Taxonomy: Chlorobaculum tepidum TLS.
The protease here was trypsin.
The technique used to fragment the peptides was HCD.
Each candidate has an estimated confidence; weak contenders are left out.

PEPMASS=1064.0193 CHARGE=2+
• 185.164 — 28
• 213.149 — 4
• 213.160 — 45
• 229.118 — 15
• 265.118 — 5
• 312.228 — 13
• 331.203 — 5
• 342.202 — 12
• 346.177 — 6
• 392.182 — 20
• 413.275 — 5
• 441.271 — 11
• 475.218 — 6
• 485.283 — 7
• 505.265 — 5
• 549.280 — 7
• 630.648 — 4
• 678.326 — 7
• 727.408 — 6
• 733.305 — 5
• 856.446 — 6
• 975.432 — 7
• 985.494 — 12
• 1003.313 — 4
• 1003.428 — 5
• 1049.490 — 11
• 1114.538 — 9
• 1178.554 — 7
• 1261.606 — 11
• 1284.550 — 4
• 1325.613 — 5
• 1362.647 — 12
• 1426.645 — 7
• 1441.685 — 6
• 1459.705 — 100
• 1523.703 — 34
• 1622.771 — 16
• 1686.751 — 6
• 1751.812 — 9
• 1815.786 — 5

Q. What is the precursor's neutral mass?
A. Neutral mass: 2126.024 Da; formula: (m/z − 1.00728) × 2.

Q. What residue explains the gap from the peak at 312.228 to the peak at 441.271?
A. The difference is 129.043, which corresponds to glutamate (E), residue mass 129.043.

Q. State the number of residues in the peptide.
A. The peptide has 17 residues.

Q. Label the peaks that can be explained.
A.
a2 185.164
b2 213.160
b3 312.228
internal IVE 342.202
internal PTF 346.177
internal VEY 392.182
a4 413.275
b4 441.271
internal PTFE 475.218
y4-CH4SO 485.283
internal IVEY 505.265
y4 549.280
y5 678.326
y6-CH4SO 727.408
internal PTFEEE 733.305
y7-CH4SO 856.446
y8-CH4SO 985.494
y8 1049.490
y9-CH4SO 1114.538
y10-CH4SO 1261.606
y10 1325.613
y11-CH4SO 1362.647
y11 1426.645
y12-CH4SO 1459.705
y12 1523.703
y13-CH4SO 1622.771
y13 1686.751
y14-CH4SO 1751.812
y14 1815.786

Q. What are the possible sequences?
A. VIVEYPTFEEELEVM[Oxidation]QR (confident)

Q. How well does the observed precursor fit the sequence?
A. The calculated value is m/z 1064.0194, and the resulting error is -0.1 ppm.

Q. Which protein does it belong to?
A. Magnesium chelatase, subunit I, putative (CT0063, Q8KGA5), residues 183 to 199.